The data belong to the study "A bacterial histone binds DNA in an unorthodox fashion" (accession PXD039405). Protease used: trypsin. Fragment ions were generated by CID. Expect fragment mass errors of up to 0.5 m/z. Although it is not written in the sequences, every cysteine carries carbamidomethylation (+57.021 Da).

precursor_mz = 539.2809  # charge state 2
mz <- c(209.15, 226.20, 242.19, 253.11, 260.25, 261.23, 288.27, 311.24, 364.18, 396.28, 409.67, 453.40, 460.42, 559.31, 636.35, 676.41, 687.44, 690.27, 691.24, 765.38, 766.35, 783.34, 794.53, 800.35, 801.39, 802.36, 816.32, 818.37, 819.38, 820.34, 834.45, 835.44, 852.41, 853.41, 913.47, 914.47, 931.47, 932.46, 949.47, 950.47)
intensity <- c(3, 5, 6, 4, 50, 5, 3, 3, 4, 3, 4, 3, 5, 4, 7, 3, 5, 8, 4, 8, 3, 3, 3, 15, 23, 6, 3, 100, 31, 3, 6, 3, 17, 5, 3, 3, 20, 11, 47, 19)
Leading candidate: KPSEFNDIK
Probability correct: 99%
Alternatives: none in contention
Theoretical neutral mass: 1076.5502 Da
Precursor error: -2.8 ppm
Bonds covered: 6 of 8
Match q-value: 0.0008
Observed mass: 1076.547 Da
Order not fixed by the main ion series: F5-D7
What each peak is: 209.15 b2-NH3+; 226.20 b2+; 242.19 y2-H2O+; 260.25 y2+; 636.35 y5+; 765.38 y6+; 766.35 y6+ 13C; 800.35 b7-H2O+; 801.39 b7-NH3+; 802.36 b7-NH3+ 13C; 818.37 b7+; 819.38 b7+ 13C; 834.45 y7-H2O+; 852.41 y7+; 853.41 y7+ 13C; 913.47 b8-H2O+; 914.47 b8-NH3+; 931.47 b8+; 949.47 y8+; 950.47 y8+ 13C